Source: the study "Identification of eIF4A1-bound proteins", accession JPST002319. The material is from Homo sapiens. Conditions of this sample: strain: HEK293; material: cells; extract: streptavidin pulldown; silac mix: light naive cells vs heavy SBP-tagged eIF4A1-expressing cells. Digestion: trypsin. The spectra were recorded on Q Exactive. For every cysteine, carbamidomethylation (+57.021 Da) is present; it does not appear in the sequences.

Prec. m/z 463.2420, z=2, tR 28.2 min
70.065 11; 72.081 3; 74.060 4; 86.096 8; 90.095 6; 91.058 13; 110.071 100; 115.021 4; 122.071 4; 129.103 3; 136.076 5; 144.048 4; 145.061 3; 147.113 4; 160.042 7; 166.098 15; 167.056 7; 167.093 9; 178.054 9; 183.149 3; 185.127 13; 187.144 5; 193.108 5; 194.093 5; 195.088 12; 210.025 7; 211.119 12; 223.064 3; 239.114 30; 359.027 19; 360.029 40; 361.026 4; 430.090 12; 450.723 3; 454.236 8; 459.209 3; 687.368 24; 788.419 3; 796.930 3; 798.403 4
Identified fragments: 185.127 = y1+, 687.368 = y5+, 788.419 = y6+, 239.114 = b2+, 211.119 = a2+, 454.236 = parent-H2O++, 70.065 = imm P, 74.060 = imm T, 86.096 = imm L/I, 110.071 = imm H, 136.076 = imm Y
Best hit: HTPLYER(+10)
Reliability: 0.90
Calculated mass: 924.4693 Da | Precursor error: +0.2 ppm | Explained intensity: 50% | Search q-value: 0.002 | Observed mass: 924.469 Da | Residues the ladder does not order: P3-E6